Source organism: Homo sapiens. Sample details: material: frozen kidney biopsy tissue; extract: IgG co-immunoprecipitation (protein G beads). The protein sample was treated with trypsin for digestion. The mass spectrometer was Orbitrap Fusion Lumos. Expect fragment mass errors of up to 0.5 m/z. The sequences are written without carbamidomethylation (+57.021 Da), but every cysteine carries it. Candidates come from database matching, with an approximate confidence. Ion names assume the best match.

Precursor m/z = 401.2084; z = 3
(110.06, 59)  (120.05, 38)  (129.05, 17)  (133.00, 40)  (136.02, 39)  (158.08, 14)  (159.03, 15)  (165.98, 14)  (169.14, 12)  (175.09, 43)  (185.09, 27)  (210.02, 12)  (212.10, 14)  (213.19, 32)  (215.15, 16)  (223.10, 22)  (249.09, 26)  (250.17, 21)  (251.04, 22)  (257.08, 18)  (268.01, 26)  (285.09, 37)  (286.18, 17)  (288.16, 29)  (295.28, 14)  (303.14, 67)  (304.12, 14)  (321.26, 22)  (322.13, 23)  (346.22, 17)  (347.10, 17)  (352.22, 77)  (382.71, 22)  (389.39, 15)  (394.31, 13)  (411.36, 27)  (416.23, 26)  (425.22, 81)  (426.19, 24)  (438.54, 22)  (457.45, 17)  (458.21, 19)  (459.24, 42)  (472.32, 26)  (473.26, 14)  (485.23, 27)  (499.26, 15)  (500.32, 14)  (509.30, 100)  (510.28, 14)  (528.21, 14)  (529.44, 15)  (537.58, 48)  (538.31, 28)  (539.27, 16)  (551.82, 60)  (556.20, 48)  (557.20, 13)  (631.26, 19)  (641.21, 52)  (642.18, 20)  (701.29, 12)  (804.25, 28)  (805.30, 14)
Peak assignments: y1+ +R = 175.09 | y2+ +L = 288.16 | y3+ +H = 425.22 | y3++ = 213.19 | y5+ +SE = 641.21 | y5++ = 321.26 | y7++ +LY = 459.24 | y8++ +H = 528.21 | y8+++ = 352.22 | b2+ +FH = 285.09 | b6++ = 389.39 | b7++ +H = 458.21 | y1-NH3+ = 158.08 | a2+ = 257.08 | immonium H = 110.06 | immonium F = 120.05 | immonium Y = 136.02 | y3+ isotope = 426.19 | y5+ isotope = 642.18
Candidate: FHLYSEHLR
How sure: 99%
Mods: none
Precursor mass error: -0.5 ppm
Protein match: Cubilin (CUBN, O60494)
Protein's organism: Homo sapiens
Order taken from the database: L3-Y4, S5-E6